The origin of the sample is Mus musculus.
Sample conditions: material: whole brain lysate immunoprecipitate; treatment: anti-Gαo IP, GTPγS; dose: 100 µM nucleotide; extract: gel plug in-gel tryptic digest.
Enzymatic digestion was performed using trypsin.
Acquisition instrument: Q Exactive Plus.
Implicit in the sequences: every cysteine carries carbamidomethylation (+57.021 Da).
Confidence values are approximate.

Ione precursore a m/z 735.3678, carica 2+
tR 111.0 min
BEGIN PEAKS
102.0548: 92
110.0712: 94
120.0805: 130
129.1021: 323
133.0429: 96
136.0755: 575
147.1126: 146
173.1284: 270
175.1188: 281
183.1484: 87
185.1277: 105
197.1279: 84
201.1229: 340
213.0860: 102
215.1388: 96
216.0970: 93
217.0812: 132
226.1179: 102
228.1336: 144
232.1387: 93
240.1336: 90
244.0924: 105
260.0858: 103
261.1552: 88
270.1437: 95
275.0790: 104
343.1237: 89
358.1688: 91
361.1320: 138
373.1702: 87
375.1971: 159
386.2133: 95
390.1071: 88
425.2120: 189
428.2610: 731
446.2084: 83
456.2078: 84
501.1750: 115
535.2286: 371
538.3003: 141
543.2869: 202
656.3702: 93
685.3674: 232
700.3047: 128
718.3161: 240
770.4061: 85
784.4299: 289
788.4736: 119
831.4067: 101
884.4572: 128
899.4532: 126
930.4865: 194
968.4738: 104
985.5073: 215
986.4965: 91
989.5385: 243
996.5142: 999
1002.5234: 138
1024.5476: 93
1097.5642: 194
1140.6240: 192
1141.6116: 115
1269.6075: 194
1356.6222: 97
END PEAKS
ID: LSGDTPDVFISYR
Certainty: 99%
Modifications: none
Mass error: +0.8 ppm
Protein: NAD(+) hydrolase SARM1 (Sarm1, Q6PDS3)
Position in protein: 557-569
Organism: Mus musculus
Ion assignments: 996.5142 (y8), 136.0755 (immonium Y), 201.1229 (b2), 784.4299 (y6), 175.1188 (y1), 173.1284 (a2), 685.3674 (y5), 1097.5642 (y9), 1269.6075 (y11), 425.2120 (y3), 538.3003 (y4), 361.1320 (internal-SGDT), 120.0805 (immonium F), 899.4532 (y7), 260.0858 (internal-SGD), 1356.6222 (y12), 240.1336 (b3-H2O), 373.1702 (b4), 456.2078 (b5-H2O)